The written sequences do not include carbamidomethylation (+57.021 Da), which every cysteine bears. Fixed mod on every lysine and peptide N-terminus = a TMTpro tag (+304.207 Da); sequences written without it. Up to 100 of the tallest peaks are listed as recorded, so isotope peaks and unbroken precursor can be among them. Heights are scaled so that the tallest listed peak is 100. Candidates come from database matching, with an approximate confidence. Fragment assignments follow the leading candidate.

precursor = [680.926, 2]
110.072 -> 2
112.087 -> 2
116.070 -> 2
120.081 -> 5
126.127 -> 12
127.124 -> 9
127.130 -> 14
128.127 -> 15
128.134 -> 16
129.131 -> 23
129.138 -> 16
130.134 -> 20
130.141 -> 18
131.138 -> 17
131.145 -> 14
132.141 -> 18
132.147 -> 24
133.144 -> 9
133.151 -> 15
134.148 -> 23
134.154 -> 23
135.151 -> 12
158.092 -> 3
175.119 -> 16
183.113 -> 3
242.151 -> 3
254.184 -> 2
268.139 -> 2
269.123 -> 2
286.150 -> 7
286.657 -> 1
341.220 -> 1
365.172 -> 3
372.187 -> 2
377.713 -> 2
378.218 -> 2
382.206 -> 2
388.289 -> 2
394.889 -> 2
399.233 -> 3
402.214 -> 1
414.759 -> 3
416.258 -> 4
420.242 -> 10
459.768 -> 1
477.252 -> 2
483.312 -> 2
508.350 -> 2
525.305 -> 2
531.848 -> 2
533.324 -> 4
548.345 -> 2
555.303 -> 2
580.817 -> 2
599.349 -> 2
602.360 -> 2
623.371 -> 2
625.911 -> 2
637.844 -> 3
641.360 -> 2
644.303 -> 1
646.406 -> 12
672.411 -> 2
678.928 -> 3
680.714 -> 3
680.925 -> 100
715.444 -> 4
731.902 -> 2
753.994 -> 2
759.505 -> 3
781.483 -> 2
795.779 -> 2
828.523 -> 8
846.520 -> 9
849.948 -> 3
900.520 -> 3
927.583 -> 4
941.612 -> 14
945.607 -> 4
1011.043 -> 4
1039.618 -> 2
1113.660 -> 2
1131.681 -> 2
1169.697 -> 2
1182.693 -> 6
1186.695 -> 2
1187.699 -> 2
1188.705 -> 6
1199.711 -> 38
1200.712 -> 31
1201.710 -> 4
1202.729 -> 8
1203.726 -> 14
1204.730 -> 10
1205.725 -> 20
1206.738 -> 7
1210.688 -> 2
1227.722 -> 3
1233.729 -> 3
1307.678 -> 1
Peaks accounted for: 175.119 [y1] | 416.258 [y3] | 602.360 [y5] | 715.444 [y6] | 828.523 [y7] | 941.612 [y8] | 420.242 [b1] | 533.324 [b2] | 646.406 [b3] | 759.505 [b4] | 846.520 [b5] | 945.607 [b6] | 158.092 [y1-NH3] | 286.150 [y2-NH3] | 399.233 [y3-NH3] | 927.583 [b6-H2O] | 1169.697 [b8-NH3] | 672.411 [precursor-NH3++] | 680.925 [precursor++] | 341.220 [internal VLQ] | 112.087 [R-NH3 immonium] | 126.127 [reporter ion] | 127.124 [reporter ion] | 127.130 [reporter ion] | 128.127 [reporter ion] | 128.134 [reporter ion] | 129.131 [reporter ion] | 129.138 [reporter ion] | 130.134 [reporter ion] | 130.141 [reporter ion] | 131.138 [reporter ion] | 131.145 [reporter ion] | 132.141 [reporter ion] | 132.147 [reporter ion] | 133.144 [reporter ion] | 133.151 [reporter ion] | 134.148 [reporter ion] | 134.154 [reporter ion] | 135.151 [reporter ion]
Peptide call: DLILSVLQR
Match confidence: 99%
Formula: C55[13C]7H110N14[15N]2O17; Bond coverage: 7 of 8; Precursor neutral mass: 1359.837 Da; Order not fixed by the main ion series: L7-Q8

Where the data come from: This one is from Homo sapiens. The sample: run type: fraction series; material: spinal cord tissue; extract: high-pH reversed-phase peptide fraction; fraction: 28. Enzyme: trypsin. Fragmentation was carried out by HCD, with Orbitrap Astral as the instrument.